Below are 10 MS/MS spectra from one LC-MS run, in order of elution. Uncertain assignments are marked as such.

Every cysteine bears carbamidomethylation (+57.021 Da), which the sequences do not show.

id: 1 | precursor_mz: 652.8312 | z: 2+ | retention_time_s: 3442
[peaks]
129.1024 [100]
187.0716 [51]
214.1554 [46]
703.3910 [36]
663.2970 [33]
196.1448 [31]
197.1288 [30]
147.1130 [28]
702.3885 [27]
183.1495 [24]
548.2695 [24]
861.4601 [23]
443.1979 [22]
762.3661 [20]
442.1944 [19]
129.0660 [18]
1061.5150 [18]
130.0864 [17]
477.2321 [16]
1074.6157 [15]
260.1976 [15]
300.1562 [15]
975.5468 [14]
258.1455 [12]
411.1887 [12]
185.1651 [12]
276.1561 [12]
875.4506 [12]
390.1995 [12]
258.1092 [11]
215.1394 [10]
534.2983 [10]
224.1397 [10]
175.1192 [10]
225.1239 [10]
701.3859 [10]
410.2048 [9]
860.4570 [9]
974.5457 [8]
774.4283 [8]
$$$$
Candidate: QIGELVDASNEK via the M+2 peak (confidence 0.99)
Chemical formula: C54H91N15O22; Calculated mass: 1301.6463 Da; Explained intensity: 49%; Bond coverage: 9 of 11; From protein: Anaerobic ribonucleoside-triphosphate reductase (nrdD, D5RA83)
Annotated peaks:
147.1130 y1
276.1561 y2
390.1995 y3
477.2321 y4
548.2695 y5
663.2970 y6
762.3661 y7
875.4506 y8
1061.5150 y10
129.1024 y1-H2O
130.0864 y1-NH3
258.1455 y2-H2O
224.1397 b2-H2O
225.1239 b2-NH3
410.2048 b4-H2O
411.1887 b4-NH3
214.1554 a2
300.1562 internal IGE

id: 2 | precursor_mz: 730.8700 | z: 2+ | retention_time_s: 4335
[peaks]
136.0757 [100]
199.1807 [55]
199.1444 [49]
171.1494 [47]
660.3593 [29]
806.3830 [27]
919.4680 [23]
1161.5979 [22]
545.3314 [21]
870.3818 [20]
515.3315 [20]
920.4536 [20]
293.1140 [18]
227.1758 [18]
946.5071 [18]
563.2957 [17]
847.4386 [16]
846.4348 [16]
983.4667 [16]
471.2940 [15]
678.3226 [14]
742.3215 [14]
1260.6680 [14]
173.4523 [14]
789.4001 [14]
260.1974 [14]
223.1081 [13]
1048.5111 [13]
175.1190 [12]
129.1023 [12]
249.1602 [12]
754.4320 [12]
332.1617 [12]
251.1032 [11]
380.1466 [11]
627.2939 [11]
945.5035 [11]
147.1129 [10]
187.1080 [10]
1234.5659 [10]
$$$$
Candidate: LIENAMEN[+0.9840]GVELK (confidence 0.99)
Chemical formula: C62H105N15O23S; Calculated mass: 1459.7228 Da; Explained intensity: 23%; Bond coverage: 6 of 12; From protein: FAD dependent oxidoreductase (glpO, D5RC44)
Annotated peaks:
147.1129 y1
260.1974 y2
545.3314 y5
660.3593 y6
789.4001 y7
1234.5659 y11
227.1758 b2
129.1023 y1-H2O
199.1807 a2

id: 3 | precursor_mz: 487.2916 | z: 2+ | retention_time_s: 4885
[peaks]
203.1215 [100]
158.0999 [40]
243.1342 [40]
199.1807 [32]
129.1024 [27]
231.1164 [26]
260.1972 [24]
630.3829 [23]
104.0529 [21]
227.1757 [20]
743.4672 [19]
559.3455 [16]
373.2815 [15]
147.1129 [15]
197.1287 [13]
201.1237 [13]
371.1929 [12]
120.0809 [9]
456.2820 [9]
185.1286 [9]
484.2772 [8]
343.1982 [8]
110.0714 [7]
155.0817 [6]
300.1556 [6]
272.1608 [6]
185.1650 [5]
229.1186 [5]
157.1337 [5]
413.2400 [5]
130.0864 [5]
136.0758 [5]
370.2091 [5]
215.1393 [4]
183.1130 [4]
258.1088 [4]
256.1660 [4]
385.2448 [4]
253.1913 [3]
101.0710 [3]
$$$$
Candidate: MVIAAN[+0.9840]IIK (confidence 0.98)
Chemical formula: C44H80N10O12S; Calculated mass: 972.5678 Da; Explained intensity: 69%; Bond coverage: 6 of 8; From protein: Acyl-CoA dehydrogenase, C-terminal domain protein (bcd2, D5RDU9)
Annotated peaks:
147.1129 y1
260.1972 y2
373.2815 y3
559.3455 y5
630.3829 y6
743.4672 y7
231.1164 b2
129.1024 y1-H2O
130.0864 y1-NH3
203.1215 a2
157.1337 internal IA-CO
185.1286 internal IA
199.1807 internal II-CO
201.1237 internal N[+0.9840]I-CO
227.1757 internal II
229.1186 internal N[+0.9840]I
256.1660 internal IAA
258.1088 internal AAN[+0.9840]
300.1556 internal AN[+0.9840]I
371.1929 internal IAAN[+0.9840]
413.2400 internal AN[+0.9840]II
104.0529 imm M

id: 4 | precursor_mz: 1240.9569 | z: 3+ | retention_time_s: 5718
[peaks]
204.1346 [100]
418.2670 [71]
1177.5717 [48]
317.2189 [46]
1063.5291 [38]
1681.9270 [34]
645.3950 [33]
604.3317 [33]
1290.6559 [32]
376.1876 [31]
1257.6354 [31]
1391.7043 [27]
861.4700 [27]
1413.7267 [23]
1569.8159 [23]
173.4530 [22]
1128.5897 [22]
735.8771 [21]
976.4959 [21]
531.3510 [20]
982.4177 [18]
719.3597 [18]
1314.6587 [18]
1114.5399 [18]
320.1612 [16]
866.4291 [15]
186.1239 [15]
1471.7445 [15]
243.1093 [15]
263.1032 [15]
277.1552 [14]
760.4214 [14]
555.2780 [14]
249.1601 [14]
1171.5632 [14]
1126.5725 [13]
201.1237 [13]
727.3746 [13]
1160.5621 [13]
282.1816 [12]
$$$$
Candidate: ISVGDTLGDK[+14.0157]QEGVGVYLAGNNQTLNSDTDNLTIGK (confidence 0.70); or ISVGDTLGD[+14.0157]KQEGVGVYLAGNNQTLNSDTDNLTIGK (confidence 0.10)
The site of the modification is ambiguous.
From protein: Autotransporter beta-domain protein (HMPREF0397_1283, D5RDJ8)
Annotated peaks under the best match:
204.1346 y2
317.2189 y3
418.2670 y4
531.3510 y5
645.3950 y6
760.4214 y7
861.4700 y8
976.4959 y9
1063.5291 y10
1177.5717 y11
1290.6559 y12
1391.7043 y13
201.1237 b2
1128.5897 b11
1257.6354 b12
1314.6587 b13
1413.7267 b14
735.8771 b15(2+)
1569.8159 b16
186.1239 y2-H2O
282.1816 b3-H2O
555.2780 b6-H2O
243.1093 internal NQ
249.1601 internal YL-CO
277.1552 internal YL
320.1612 internal GVY

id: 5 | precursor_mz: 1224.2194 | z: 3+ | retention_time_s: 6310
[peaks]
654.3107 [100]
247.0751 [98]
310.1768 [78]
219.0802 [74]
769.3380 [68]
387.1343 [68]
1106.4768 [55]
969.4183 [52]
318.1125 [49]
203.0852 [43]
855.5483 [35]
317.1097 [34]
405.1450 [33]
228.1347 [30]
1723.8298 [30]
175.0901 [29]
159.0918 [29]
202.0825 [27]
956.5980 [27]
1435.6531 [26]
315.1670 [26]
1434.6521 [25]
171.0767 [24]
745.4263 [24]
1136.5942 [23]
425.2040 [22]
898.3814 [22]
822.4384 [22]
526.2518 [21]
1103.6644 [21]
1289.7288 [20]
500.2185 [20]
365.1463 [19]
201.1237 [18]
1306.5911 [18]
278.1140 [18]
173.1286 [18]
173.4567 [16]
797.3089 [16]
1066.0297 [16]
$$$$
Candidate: DMASLNYSNLNSTAFNSYLQGATVHAEN[+0.9840]GATDYK via the M+2 peak (confidence 0.90)
Chemical formula: C157H234N42O58S; Calculated mass: 3667.6373 Da; Explained intensity: 76%; Bond coverage: 13 of 33; From protein: Autotransporter beta-domain protein (HMPREF0397_0697, D5RBW2)
Annotated peaks:
310.1768 y2
425.2040 y3
526.2518 y4
654.3107 y6
769.3380 y7
898.3814 y8
969.4183 y9
1106.4768 y10
1306.5911 y12
1434.6521 y14
247.0751 b2
318.1125 b3
405.1450 b4
387.1343 b4-H2O
500.2185 b5-H2O
219.0802 a2
173.1286 internal SL-CO
175.0901 internal MA-CO
201.1237 internal SL
202.0825 internal SN
203.0852 internal MA
228.1347 internal LN
278.1140 internal NY
315.1670 internal SLN
365.1463 internal NYS
1435.6531 y14 M+1

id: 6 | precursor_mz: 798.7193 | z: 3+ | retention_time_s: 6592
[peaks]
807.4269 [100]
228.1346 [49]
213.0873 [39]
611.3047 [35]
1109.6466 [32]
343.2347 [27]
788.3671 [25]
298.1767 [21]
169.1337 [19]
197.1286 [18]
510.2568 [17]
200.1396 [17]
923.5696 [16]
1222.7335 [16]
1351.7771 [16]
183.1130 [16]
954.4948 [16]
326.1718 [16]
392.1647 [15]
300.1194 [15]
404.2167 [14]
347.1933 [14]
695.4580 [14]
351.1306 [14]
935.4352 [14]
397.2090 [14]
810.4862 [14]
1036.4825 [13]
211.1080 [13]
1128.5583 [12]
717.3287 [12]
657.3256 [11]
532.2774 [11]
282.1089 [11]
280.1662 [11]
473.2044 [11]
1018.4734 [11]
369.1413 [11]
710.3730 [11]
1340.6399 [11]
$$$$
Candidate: MPYPDIAFTP[+15.9949]DSSFPVTYAEK via the M+2 peak (confidence 0.90)
Chemical formula: C111H158N22O35S; Calculated mass: 2391.0981 Da; Explained intensity: 62%; Bond coverage: 12 of 20; From protein: Putative dipeptidase (pepD2, D5RFX7)
Annotated peaks:
347.1933 y3
510.2568 y4
611.3047 y5
710.3730 y6
807.4269 y7
404.2167 y7(2+)
954.4948 y8
1128.5583 y10
392.1647 b3
717.3287 b6
788.3671 b7
935.4352 b8
1036.4825 b9
1018.4734 b9-H2O
169.1337 internal PV-CO
197.1286 internal PV
213.0873 internal PD
280.1662 internal PVT-H2O
298.1767 internal PVT
326.1718 internal PDI
397.2090 internal PDIA
473.2044 internal PYPD
532.2774 internal PVTYA
657.3256 internal PYPDIA

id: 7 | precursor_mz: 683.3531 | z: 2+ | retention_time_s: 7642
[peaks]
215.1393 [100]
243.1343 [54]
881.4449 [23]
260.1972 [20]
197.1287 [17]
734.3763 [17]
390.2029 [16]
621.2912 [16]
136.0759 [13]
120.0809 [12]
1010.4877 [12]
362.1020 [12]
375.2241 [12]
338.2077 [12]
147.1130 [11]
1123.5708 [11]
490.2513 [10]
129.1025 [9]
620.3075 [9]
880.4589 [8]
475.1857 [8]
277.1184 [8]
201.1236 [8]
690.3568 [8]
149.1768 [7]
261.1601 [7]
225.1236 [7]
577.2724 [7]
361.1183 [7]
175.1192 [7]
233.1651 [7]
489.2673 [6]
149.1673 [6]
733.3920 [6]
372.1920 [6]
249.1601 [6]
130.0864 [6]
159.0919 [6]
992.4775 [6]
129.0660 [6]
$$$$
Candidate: EILEFLMN[+0.9840]DLK (confidence 0.95)
Chemical formula: C62H100N12O20S; Calculated mass: 1364.6898 Da; Explained intensity: 76%; Bond coverage: 9 of 10; From protein: Putative enoyl-[acyl-carrier-protein] reductase II (fabI, D5RC53)
Annotated peaks:
147.1130 y1
260.1972 y2
375.2241 y3
490.2513 y4
621.2912 y5
734.3763 y6
881.4449 y7
1010.4877 y8
1123.5708 y9
243.1343 b2
129.1025 y1-H2O
130.0864 y1-NH3
992.4775 y8-H2O
225.1236 b2-H2O
338.2077 b3-H2O
215.1393 a2
233.1651 internal FL-CO
261.1601 internal FL
277.1184 internal EF
362.1020 internal MN[+0.9840]D
372.1920 internal LEF-H2O
390.2029 internal LEF
475.1857 internal LMN[+0.9840]D
120.0809 imm F

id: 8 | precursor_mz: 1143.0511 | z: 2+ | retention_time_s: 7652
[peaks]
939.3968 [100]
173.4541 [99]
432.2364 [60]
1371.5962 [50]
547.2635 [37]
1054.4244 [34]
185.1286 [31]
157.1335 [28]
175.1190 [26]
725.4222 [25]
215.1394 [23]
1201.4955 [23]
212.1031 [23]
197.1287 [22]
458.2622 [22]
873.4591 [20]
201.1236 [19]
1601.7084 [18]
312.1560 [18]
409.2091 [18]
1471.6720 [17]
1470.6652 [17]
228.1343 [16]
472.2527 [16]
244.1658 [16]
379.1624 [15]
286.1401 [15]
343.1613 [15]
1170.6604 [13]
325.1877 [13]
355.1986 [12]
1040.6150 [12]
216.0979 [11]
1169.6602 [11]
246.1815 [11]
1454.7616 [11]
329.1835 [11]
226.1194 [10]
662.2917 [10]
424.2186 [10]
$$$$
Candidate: AIITN[+0.9840]GLMVGLFDNYDDWAR (confidence 0.90)
Chemical formula: C103H153N25O32S; Calculated mass: 2284.0834 Da; Explained intensity: 53%; Bond coverage: 11 of 19; From protein: Urocanate hydratase (hutU, D5RDU2)
Annotated peaks:
175.1190 y1
432.2364 y3
547.2635 y4
662.2917 y5
939.3968 y7
1054.4244 y8
1201.4955 y9
1371.5962 y11
1470.6652 y12
1601.7084 y13
185.1286 b2
157.1335 a2
197.1287 internal IT-H2O
215.1394 internal IT
286.1401 internal N[+0.9840]GL
1471.6720 y12 M+1

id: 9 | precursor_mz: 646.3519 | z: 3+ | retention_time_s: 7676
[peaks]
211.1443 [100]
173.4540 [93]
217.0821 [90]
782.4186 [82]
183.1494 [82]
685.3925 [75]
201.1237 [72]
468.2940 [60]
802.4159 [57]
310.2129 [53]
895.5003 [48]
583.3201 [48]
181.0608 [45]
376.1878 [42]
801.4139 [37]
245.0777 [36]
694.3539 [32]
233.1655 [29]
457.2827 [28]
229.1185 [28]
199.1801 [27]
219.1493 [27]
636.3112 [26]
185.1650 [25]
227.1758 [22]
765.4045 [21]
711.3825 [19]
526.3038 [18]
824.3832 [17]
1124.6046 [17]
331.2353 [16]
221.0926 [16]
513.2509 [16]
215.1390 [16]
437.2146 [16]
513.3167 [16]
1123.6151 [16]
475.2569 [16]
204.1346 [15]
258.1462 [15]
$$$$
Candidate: DEPLVFLDIIAQN[+0.9840]HALK (confidence 0.99)
Chemical formula: C89H141N21O27; Calculated mass: 1936.0306 Da; Explained intensity: 45%; Bond coverage: 8 of 16; From protein: Cupin domain protein (pmi, D5RFS1)
Annotated peaks:
331.2353 y3
468.2940 y4
583.3201 y5
711.3825 y6
782.4186 y7
895.5003 y8
1123.6151 y10
245.0777 b2
694.3539 y6-NH3
217.0821 a2
310.2129 internal PLV
376.1878 internal FLD
437.2146 internal N[+0.9840]HAL
457.2827 internal PLVF
475.2569 internal VFLD
685.3925 internal PLVFLD

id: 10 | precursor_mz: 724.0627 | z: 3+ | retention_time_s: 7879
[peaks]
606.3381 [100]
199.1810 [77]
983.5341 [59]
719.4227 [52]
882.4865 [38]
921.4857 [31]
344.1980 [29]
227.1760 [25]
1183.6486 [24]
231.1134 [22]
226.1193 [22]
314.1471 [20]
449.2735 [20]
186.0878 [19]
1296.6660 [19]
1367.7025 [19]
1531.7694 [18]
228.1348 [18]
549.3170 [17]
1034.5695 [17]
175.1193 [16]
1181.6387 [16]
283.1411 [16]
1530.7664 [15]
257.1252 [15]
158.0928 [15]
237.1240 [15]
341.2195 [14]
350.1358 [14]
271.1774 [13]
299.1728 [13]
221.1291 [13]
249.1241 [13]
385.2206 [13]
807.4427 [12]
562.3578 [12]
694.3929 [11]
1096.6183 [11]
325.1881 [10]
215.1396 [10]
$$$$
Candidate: FTLLEGPQVSITYLGFNLR via the M+2 peak (confidence 0.85); or FTLLEGPQ[+0.9840]VSITYLGFNLR via the M+1 peak (confidence 0.10)
A deamidated peptide is hard to tell from a heavier isotope of the unmodified one.
Chemical formula: C102H158N24O28; Calculated mass: 2167.1677 Da; Explained intensity: 67%; Bond coverage: 9 of 18; From protein: ABC transporter, substrate-binding protein, family 5 (oppA3, D5RBV3)
Annotated peaks under the best match:
175.1193 y1
549.3170 y4
606.3381 y5
719.4227 y6
882.4865 y7
983.5341 y8
1096.6183 y9
1183.6486 y10
249.1241 b2
158.0928 y1-NH3
271.1774 y2-NH3
385.2206 y3-NH3
231.1134 b2-H2O
344.1980 b3-H2O
221.1291 a2
199.1810 internal LL-CO
215.1396 internal TL
226.1193 internal PQ
227.1760 internal LL
228.1348 internal QV
283.1411 internal GPQ
325.1881 internal PQV

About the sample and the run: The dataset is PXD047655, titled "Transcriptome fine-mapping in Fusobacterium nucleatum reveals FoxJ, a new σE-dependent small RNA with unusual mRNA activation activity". Sampled organism(s): Fusobacterium nucleatum subsp. nucleatum ATCC 23726. Recorded for this sample: strain: ATCC 23726; material: cells; genome: NZ_CP028109.1. The protein sample was treated with trypsin for digestion. Recorded with HCD fragmentation (instrument: Orbitrap Fusion).